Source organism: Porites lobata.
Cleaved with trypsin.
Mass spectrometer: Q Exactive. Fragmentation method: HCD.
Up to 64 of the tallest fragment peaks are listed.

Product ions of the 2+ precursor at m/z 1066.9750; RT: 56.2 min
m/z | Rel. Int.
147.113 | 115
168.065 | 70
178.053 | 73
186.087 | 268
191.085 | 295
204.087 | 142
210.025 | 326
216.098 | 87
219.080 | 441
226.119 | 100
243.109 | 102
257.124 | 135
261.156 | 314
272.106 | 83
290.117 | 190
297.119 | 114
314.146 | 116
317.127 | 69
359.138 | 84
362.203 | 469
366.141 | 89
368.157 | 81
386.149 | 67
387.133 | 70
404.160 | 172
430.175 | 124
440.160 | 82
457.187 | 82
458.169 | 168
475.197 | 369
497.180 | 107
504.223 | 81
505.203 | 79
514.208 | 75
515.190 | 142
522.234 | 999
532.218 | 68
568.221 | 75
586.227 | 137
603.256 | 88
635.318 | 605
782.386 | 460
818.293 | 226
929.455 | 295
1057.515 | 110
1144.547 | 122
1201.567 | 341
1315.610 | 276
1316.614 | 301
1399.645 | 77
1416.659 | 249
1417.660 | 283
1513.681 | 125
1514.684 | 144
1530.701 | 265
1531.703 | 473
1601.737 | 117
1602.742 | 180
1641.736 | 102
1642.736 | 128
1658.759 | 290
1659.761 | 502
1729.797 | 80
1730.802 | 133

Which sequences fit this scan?
1) SMANAGANTNGSQFFLC[Carbamidomethyl]TNK (0.99)

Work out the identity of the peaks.
  147.113 y1
  186.087 internal AN
  191.085 a2
  216.098 internal NT
  219.080 b2
  243.109 internal NAG
  257.124 internal ANA
  261.156 y2
  272.106 b3-18
  290.117 b3
  314.146 internal ANAG
  317.127 internal MAN
  362.203 y3
  386.149 b4-18
  387.133 b4-17
  404.160 b4
  457.187 b5-18
  458.169 b5-17
  475.197 b5
  504.223 y4-18
  505.203 y4-17
  514.208 b6-18
  515.190 b6-17
  522.234 y4
  532.218 b6
  586.227 b7-17
  603.256 b7
  635.318 y5
  782.386 y6
  929.455 y7
  1057.515 y8
  1144.547 y9
  1201.567 y10
  1315.610 y11
  1316.614 y11 isotope
  1416.659 y12
  1417.660 y12 isotope
  1513.681 y13-17
  1514.684 y13-17 isotope
  1530.701 y13
  1531.703 y13 isotope
  1601.737 y14
  1602.742 y14 isotope
  1641.736 y15-17
  1642.736 y15-17 isotope
  1658.759 y15
  1659.761 y15 isotope
  1729.797 y16
  1730.802 y16 isotope

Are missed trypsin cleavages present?
No.

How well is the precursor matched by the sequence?
The calculated m/z equals 1066.9780; accordingly, the error equals -2.8 ppm.

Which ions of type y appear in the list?
y1, y2, y3, y4, y5, y6, y7, y8, y9, y10, y11, y12, y13, y14, y15 and y16.

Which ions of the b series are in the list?
b2, b3, b4, b5, b6 and b7.